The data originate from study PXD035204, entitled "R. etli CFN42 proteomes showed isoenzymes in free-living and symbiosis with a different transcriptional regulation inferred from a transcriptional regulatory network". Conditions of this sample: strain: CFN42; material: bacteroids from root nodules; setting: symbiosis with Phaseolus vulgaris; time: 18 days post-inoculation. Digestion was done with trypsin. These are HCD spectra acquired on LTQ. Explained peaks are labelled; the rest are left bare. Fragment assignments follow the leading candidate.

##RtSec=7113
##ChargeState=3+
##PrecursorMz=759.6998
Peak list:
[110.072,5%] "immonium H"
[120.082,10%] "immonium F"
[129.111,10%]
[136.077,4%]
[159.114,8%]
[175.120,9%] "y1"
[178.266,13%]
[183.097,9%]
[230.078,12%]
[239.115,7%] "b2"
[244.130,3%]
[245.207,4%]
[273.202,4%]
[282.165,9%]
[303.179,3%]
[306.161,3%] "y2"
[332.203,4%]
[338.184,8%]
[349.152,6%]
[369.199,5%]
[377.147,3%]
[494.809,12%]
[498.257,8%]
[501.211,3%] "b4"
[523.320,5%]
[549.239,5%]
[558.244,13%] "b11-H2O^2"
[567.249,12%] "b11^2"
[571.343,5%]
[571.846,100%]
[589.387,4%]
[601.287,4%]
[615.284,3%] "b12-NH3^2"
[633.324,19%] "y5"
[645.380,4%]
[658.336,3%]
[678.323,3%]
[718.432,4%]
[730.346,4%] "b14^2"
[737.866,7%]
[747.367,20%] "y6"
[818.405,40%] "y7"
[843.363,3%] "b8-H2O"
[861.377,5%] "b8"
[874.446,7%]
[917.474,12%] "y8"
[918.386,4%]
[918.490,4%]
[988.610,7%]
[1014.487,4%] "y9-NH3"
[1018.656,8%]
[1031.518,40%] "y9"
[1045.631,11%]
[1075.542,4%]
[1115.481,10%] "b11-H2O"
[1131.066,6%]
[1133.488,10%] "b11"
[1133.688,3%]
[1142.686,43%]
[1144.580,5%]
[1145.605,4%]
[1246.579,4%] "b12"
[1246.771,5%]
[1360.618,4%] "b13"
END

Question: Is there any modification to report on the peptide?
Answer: No reportable modification.

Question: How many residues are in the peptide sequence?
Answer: 21 amino acid residues.

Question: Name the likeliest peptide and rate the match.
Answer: HTFDTTGTGNTLNVANPMVMR
Confidence: 99%

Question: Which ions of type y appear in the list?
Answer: y1, y2, y5, y6, y7, y8 and y9.